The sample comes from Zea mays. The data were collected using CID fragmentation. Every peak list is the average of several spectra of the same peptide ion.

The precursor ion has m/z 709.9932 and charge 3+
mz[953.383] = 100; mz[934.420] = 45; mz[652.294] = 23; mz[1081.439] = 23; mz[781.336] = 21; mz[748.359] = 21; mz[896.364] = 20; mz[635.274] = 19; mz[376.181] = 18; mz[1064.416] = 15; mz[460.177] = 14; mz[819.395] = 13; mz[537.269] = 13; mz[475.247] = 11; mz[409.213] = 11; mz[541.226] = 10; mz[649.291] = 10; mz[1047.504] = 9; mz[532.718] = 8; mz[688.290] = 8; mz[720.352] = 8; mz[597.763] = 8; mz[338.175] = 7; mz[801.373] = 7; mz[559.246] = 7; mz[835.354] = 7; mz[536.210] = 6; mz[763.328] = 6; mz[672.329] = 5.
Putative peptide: VFEVC(+57.02)LADLQGDEDQAYR - secure
Modifications: carbamidomethylation on C5
Elemental formula: C91H138N24O33S
Theoretical neutral mass: 2126.9579 Da
Explained intensity: 88%
Backbone bonds with an ion: 14 of 17
Residues the ladder does not order: V1-E3, Y17-R18
Peak labels: 338.175 [y2], 409.213 [y3], 537.269 [y4], 652.294 [y5], 781.336 [y6], 896.364 [y7], 953.383 [y8], 1081.439 [y9], 541.226 [y9^2+], 597.763 [y10^2+], 376.181 [b3], 475.247 [b4], 635.274 [b5], 748.359 [b6], 819.395 [b7], 934.420 [b8], 1047.504 [b9], 763.328 [y6-H2O], 1064.416 [y9-NH3], 460.177 [int(C(+57.02)LAD)], 536.210 [int(FEVC(+57.02))]